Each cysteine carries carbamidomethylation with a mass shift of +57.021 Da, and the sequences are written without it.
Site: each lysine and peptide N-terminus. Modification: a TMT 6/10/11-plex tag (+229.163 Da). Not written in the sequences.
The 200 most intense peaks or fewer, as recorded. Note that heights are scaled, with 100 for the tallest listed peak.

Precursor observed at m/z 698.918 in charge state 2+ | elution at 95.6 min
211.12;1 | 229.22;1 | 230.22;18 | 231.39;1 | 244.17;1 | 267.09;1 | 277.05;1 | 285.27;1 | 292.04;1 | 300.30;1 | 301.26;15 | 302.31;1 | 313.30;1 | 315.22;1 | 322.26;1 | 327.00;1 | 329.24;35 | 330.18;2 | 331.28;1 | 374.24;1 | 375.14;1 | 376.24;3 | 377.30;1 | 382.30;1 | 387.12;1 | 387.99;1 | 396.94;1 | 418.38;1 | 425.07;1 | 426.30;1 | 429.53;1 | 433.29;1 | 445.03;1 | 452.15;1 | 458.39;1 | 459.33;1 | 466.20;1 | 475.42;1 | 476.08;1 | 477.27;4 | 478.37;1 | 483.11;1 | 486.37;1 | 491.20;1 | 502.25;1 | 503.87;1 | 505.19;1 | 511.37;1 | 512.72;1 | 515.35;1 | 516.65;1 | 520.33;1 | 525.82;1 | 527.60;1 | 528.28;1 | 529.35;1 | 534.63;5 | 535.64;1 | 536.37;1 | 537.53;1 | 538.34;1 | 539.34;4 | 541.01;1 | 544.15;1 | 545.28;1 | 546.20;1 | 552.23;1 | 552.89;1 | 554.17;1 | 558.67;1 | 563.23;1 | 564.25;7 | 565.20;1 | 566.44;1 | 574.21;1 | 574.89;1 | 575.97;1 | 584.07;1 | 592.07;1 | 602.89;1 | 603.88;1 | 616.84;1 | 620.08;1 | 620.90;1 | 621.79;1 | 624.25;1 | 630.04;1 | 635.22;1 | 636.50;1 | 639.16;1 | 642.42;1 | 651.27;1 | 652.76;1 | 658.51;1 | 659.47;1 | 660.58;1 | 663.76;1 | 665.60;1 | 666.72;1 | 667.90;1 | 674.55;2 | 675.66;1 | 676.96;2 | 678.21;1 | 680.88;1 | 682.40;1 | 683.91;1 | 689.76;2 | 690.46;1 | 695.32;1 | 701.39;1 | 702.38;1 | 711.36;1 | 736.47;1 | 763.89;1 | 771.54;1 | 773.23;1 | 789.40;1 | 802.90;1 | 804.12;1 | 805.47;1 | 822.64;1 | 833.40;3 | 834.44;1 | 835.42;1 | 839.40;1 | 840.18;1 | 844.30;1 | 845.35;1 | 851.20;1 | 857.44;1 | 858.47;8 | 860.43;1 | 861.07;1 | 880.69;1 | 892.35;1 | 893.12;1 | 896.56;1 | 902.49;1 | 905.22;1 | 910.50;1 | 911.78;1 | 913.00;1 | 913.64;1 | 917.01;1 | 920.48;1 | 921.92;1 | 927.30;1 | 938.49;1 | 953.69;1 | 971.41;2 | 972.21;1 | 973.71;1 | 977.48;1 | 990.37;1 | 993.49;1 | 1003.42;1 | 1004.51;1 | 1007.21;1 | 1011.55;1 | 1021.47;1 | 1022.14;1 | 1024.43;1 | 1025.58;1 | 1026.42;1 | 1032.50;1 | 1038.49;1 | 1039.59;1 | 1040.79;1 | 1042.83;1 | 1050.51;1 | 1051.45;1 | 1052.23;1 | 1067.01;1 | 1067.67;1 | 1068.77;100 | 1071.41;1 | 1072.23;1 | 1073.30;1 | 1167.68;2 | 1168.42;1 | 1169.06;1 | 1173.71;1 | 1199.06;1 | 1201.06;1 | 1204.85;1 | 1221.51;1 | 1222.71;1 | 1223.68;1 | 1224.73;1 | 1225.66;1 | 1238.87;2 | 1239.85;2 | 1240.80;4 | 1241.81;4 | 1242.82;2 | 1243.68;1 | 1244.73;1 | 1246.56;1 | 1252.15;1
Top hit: VPLYMSTK, 99%
Elemental formula: C59[13C]8H111N11[15N]2O16S
Intensity explained: 71%
Bonds covered: 5 of 7
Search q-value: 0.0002
From protein: Isocitrate dehydrogenase [NADP] (PAPYR_1538, A0ABQ8USP9)
Protein positions: 206-213
Species: Paratrimastix pyriformis
Precursor neutral mass: 1395.821 Da
Order taken from the database: P2-L3, Y4-M5
Ion assignments: 1068.77 [y7], 329.24 [b1], 301.26 [a1], 858.47 [y5], 564.25 [y3], 534.63 [y7(2+)], 539.34 [b3], 477.27 [y2], 376.24 [y1], 833.40 [b5], 674.55 [a4], 565.20 [y3 isotope], 377.30 [y1 isotope], 478.37 [y2 isotope], 834.44 [b5 isotope]

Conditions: The sample under study is from Paratrimastix pyriformis. Sample details: material: cells; tmt channels: differential centrifugation subcellular fractions (LOPIT). Peptides were produced with trypsin as the protease. The measurements used Orbitrap Fusion as the mass spectrometer and CID for fragmentation. Low-resolution MS/MS; allow 0.5 m/z on fragment masses.